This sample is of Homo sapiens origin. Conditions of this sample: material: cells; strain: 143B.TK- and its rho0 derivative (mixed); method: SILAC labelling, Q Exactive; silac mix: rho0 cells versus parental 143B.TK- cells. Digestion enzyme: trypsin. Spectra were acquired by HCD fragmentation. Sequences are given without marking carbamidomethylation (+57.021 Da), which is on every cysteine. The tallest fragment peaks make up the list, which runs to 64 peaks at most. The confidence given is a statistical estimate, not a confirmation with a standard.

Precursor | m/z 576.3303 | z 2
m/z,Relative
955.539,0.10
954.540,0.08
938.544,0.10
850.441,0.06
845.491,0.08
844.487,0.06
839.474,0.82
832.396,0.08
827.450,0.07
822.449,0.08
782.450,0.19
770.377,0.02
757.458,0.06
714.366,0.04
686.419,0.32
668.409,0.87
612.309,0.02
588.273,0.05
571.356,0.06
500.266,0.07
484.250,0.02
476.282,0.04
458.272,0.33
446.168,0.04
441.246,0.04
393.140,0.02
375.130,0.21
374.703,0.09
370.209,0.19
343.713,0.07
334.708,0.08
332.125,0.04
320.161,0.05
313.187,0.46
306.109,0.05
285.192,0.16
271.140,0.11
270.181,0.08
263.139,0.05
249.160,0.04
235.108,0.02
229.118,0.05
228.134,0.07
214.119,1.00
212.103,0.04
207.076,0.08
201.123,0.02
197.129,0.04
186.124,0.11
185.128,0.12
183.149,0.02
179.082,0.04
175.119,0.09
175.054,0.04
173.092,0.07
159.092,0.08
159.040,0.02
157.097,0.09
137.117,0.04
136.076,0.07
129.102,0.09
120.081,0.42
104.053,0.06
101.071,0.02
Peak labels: 214.119 (b2), 668.409 (y6), 839.474 (y8), 313.187 (b3), 458.272 (y4), 370.209 (b4), 782.450 (y7), 285.192 (a3), 271.140 (int(VGN)), 186.124 (a2), 938.544 (y9), 157.097 (int(VG)), 175.119 (y1), 129.102 (int(VG-CO)), 270.181 (int(LVG)), 334.708 (y6²⁺), 822.449 (y8-NH3), 571.356 (y5), 212.103 (int(NP)), 441.246 (y4-NH3), 484.250 (b5)
First choice: [+43.0058]-GLVGNPLPSVR (very strong)
Modified residues: carbamylation on the N-terminus; Chemical formula: C50H86N16O15; Calculated mass: 1150.6459 Da; Error: +0.2 ppm; Share of listed intensity explained: 61%; Neutral mass: 1150.646 Da